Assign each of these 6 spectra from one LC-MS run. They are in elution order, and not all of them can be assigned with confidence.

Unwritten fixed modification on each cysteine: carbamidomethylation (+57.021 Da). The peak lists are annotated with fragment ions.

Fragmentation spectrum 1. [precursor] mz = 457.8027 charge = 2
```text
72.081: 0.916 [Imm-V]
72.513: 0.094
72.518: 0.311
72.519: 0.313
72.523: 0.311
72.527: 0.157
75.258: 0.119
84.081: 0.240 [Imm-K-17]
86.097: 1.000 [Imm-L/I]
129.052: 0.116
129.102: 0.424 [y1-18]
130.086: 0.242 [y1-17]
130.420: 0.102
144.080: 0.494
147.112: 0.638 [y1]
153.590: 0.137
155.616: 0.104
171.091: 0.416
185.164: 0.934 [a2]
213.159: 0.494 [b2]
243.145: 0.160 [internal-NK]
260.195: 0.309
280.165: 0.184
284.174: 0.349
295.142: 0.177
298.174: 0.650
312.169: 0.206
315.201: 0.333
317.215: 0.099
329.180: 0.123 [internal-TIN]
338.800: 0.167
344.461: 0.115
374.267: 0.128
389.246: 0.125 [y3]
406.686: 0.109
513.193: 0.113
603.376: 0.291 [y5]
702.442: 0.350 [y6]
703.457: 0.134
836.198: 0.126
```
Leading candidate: VLVTINKK
Estimated confidence: 0.65
Not ruled out: none in contention

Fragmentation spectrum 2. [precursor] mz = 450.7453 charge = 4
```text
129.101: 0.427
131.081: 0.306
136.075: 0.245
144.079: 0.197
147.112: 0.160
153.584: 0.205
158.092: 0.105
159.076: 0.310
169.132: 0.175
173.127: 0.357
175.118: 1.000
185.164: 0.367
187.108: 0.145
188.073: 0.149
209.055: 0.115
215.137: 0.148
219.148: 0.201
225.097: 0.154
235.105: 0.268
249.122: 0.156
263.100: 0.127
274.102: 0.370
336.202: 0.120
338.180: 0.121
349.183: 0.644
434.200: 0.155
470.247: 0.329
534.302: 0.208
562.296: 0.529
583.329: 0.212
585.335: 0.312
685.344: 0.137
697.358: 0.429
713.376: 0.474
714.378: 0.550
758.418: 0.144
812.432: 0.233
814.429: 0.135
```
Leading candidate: no confident match

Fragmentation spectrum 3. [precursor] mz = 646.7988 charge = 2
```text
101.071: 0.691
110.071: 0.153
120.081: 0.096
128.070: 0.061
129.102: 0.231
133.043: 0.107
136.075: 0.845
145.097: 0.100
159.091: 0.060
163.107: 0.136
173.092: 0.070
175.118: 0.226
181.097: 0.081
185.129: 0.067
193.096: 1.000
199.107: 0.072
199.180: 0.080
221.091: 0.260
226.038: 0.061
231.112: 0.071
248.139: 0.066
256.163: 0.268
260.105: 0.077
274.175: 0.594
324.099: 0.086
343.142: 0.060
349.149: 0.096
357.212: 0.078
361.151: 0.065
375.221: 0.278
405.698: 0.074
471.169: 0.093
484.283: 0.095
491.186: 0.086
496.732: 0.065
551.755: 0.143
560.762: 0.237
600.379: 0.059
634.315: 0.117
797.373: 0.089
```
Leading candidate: unidentified

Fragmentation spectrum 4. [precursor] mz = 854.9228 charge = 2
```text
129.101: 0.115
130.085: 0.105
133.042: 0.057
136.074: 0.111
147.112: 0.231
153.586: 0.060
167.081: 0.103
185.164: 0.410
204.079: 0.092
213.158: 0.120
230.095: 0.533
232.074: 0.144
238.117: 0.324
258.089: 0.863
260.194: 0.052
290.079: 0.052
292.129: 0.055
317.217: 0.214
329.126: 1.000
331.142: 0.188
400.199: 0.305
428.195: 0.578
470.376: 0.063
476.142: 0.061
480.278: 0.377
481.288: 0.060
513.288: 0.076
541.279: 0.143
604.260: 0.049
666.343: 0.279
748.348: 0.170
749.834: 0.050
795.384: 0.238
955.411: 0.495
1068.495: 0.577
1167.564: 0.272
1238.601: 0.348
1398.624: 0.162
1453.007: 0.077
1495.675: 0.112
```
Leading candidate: no confident match
Part of the spectrum fits: VLPCAVLCEGEYGLK/2 at m/z 854.42, with y1 147.11, b2 213.16, y2 260.19, y3 317.22, b5 541.28, y6 666.34, y7 795.38, y10 1167.56, y11 1238.60

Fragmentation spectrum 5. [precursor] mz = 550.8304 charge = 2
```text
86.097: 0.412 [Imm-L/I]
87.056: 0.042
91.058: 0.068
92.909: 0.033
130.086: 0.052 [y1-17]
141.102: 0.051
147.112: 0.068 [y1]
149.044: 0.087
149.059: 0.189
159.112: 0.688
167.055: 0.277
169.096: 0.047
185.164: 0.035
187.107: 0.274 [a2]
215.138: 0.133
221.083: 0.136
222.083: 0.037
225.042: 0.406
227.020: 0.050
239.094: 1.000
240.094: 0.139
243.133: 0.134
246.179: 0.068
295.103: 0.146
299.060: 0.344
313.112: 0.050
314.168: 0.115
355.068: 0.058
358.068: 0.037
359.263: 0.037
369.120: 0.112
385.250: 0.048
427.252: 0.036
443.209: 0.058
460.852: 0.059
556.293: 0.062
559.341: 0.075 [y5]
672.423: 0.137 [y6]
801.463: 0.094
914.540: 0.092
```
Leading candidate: DVLTITLTPK
Estimated confidence: 0.40
Not ruled out: none in contention

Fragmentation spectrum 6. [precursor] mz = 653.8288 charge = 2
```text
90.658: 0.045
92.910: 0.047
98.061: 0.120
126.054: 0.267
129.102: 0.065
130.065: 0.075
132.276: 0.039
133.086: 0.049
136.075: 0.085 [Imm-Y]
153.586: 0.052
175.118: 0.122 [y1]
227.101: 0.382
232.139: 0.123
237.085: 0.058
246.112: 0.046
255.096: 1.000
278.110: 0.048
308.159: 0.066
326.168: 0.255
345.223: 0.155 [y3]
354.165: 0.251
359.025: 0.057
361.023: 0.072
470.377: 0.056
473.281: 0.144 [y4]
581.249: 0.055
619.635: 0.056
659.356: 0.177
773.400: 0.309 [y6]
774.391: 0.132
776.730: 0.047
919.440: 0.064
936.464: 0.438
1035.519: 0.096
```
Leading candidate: EGFSIHYQAVR
Estimated confidence: 0.75
Not ruled out: none in contention

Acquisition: Sample species: Nitrospira moscoviensis. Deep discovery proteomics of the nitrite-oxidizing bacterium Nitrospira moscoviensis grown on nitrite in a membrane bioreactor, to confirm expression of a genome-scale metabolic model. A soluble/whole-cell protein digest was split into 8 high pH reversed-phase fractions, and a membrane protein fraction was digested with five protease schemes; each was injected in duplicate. Sample conditions: run type: fraction series; strain: M-1; genome: NZ_CP011801.1; material: cells; medium: NOB mineral salts medium with nitrite; setting: membrane bioreactor, steady state; extract: soluble protein fraction, high pH reversed-phase fractionated; fraction: high pH fraction 5. Digestion was done with trypsin. Spectra from Q Exactive.